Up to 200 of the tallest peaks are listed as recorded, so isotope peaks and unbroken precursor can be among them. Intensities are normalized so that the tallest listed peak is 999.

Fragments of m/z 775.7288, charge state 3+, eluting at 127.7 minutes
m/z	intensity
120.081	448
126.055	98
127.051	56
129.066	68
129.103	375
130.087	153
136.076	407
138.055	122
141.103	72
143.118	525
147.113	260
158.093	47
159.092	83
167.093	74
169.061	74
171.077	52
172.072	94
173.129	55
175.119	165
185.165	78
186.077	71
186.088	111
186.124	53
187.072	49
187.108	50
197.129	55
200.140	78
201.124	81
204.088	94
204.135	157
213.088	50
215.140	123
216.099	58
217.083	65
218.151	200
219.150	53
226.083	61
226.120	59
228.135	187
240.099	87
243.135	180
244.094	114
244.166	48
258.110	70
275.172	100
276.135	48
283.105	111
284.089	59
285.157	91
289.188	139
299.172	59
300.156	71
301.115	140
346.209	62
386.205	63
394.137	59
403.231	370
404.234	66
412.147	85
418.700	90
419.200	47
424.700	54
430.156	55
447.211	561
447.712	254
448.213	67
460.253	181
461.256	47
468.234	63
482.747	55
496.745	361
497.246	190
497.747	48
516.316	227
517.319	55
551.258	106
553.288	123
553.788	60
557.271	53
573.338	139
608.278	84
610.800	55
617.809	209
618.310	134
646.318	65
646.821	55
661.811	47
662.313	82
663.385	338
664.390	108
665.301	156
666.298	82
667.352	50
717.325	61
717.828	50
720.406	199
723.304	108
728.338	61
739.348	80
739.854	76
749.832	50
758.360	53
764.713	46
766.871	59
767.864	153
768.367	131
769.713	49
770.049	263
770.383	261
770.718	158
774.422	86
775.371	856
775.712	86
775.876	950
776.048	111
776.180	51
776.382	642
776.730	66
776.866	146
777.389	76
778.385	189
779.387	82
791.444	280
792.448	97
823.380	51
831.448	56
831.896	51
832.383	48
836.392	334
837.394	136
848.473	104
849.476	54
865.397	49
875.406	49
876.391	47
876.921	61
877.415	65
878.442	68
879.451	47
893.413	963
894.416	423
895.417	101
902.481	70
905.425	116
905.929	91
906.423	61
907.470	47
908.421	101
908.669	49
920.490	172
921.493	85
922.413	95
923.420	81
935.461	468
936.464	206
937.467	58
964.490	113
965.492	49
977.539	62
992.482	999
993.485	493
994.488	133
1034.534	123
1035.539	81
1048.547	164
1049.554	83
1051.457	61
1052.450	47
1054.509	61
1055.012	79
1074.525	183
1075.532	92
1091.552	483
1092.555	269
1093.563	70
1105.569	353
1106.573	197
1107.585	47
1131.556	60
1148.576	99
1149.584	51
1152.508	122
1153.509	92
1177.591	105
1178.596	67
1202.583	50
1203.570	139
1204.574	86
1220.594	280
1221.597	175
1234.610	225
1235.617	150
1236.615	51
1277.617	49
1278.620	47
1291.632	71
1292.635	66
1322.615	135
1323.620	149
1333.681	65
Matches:
1) SFTDQEKRLIDASVVVSC[Carbamidomethyl]DR	90%
Formula: C97H161N29O35S
Mass error: +9.2 ppm
Intensity explained: 20%
Cleavages seen: 4 of 19
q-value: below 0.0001
Source protein: Ig-like domain-containing protein (A0A8R1WHS9)
Neutral mass: 2324.165 Da
Residues the ladder does not order: S1-R8, I10-D11, A12-D19
Peak assignments:
b8	992.48
b8 13C	993.49
imm F	120.08
b8++	496.75
b9	1105.57
y11	1220.59
prec-NH3+++	770.05
prec-NH3+++ 13C	770.38
b9 13C	1106.57
b8++ 13C	497.25
y11 13C	1221.60
y1	175.12
prec-NH3+++ 13C2	770.72
y11-NH3	1203.57
b8 13C2	994.49
b9++	553.29
a8	964.49
y11-NH3 13C	1204.57
internal IDA	300.16
b11	1333.68
internal QEK	386.21
b9++ 13C	553.79
y11++	610.80
y11-H2O	1202.58
a8 13C	965.49
b8++ 13C2	497.75
y1-NH3	158.09
b9 13C2	1107.59

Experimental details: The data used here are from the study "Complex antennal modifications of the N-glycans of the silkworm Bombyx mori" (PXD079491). The sample analysed here came from Bombyx mori. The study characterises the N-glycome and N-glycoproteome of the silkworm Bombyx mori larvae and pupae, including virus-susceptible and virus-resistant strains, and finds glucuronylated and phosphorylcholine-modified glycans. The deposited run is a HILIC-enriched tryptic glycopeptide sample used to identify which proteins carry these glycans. Enzyme used for proteolysis: trypsin. Data were collected with HCD fragmentation on Q Exactive HF.